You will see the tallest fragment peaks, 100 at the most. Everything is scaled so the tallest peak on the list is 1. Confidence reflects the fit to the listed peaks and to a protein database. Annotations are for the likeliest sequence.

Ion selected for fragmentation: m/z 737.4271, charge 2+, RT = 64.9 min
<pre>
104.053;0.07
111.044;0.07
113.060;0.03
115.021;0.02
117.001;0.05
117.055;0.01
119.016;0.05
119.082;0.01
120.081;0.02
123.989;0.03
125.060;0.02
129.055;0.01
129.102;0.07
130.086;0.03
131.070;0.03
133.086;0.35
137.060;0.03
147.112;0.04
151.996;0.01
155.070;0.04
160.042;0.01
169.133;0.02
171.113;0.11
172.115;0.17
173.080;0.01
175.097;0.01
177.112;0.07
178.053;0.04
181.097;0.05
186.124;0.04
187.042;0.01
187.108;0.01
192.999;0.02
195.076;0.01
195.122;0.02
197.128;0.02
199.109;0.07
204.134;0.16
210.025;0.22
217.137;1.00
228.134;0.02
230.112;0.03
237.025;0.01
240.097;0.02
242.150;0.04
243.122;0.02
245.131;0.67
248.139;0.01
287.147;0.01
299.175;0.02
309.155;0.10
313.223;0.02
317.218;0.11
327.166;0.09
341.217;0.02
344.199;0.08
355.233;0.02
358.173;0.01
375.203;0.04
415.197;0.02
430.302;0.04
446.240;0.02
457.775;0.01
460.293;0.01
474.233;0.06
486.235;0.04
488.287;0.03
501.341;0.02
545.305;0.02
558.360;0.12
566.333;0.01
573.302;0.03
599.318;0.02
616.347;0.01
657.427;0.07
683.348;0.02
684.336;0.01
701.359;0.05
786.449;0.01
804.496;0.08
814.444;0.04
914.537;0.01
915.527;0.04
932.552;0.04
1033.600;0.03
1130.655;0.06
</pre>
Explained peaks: 147.11 [y1 +K], 204.13 [y2 +G], 317.22 [y3 +I], 430.30 [y4 +I], 501.34 [y5 +A], 558.36 [y6 +G], 657.43 [y7 +V], 804.50 [y8 +F], 932.55 [y9 +Q], 1033.60 [y10 +T], 1130.66 [y11 +P], 245.13 [b2 +ML], 344.20 [b3 +V], 129.10 [y1-H2O], 130.09 [y1-NH3], 186.12 [y2-H2O], 187.11 [y2-NH3], 915.53 [y9-NH3], 217.14 [a2], 169.13 [internal VP-CO], 171.11 [internal IG], 181.10 [internal PT-H2O], 197.13 [internal VP], 199.11 [internal PT], 228.13 [internal VGA], 230.11 [internal TQ], 242.15 [internal GAI], 309.16 [internal PTQ-H2O], 327.17 [internal PTQ], 341.22 [internal VGAI], 355.23 [internal GAII], 375.20 [internal QFV], 474.23 [internal PTQF], 573.30 [internal PTQFV], 104.05 [imm. M], 120.08 [imm. F]
Candidate: MLVPTQFVGAIIGK (confidence 99%)
PTMs: none | Formula: C69H116N16O17S | Calculated monoisotopic mass: 1472.8425 Da | Precursor mass error: -1.9 ppm | Share of listed intensity explained: 66% | Measured neutral mass: 1472.840 Da | Residues whose order the peaks leave open: M1-L2

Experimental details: Sampled organism(s): Xenopus laevis. Recorded for this sample: material: oocyte lysate, cross-linked, size-exclusion void-volume fractions; time: stage II oocyte. Digestion of the proteins employed trypsin. Instrument for these spectra: Q Exactive.